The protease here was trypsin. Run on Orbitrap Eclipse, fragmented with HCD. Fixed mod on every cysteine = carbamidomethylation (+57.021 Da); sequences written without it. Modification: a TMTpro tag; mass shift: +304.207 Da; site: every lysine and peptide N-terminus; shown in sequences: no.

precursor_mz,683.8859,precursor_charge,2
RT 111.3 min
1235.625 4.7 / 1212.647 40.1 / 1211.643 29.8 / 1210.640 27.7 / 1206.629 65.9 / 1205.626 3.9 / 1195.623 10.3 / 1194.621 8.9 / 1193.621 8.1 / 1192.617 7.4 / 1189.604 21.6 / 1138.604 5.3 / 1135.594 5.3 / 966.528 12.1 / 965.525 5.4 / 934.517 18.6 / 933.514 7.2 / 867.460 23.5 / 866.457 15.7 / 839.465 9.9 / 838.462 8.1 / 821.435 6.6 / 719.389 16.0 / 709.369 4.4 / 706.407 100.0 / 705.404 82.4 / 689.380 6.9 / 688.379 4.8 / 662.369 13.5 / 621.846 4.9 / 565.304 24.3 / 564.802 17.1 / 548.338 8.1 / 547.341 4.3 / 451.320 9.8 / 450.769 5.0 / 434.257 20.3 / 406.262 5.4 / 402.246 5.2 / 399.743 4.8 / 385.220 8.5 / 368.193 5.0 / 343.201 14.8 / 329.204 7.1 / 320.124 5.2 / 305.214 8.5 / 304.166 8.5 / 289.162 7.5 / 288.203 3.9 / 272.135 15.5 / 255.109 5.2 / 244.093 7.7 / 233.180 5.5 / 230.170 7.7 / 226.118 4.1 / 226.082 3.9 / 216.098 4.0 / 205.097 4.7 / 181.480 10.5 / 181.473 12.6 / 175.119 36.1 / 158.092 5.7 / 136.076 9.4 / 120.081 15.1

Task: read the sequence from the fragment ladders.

From precursor m/z 683.8859 and charge 2+, the neutral mass comes to 1365.757 Da.

y ions read from the C-terminal end; the starting point is water plus a proton (19.018):
y1 175.119: +156.101 = R
y2 289.162: +114.043 = N
y3 402.246: +113.084 = L/I
y? 705.404: +303.158 = possibly F + R
y? 933.514: +228.110 = possibly D + L/I, or E + V, or M + P
Mass difference, last y ion to MH+: 433.25 = E with the terminal +304.21

In the b series, reading runs from the N-terminus and begins at a proton (1.007):
b1 434.257: +433.250 = E with the terminal +304.21
b2 547.341: +113.084 = L/I
b3 662.369: +115.028 = D
b4 719.389: +57.020 = G
b5 866.457: +147.068 = F
b6 965.525: +99.068 = V
Last b ion to whole peptide (MH+, less water): 383.23 = a gap of unknown composition

Matched peptide: EIDGFVLNR. Calculated mass: 1365.758 Da. The masses do not tell L from I, so that choice is not read from the ladders.

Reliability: 0.99
Peaks accounted for: 175.119 is y1+ +R, 289.162 is y2+ +N, 402.246 is y3+ +L, 705.404 is y6+ +GFV, 933.514 is y8+ +ID, 434.257 is b1+ +E, 547.341 is b2+ +I, 662.369 is b3+ +D, 719.389 is b4+ +G, 866.457 is b5+ +F, 965.525 is b6+ +V, 158.092 is y1-NH3+, 272.135 is y2-NH3+, 385.220 is y3-NH3+, 688.379 is y6-NH3+, 406.262 is a1+, 838.462 is a5+, 304.166 is internal-GFV, 320.124 is internal-DGF, 120.081 is imm. F, 305.214 is tag ion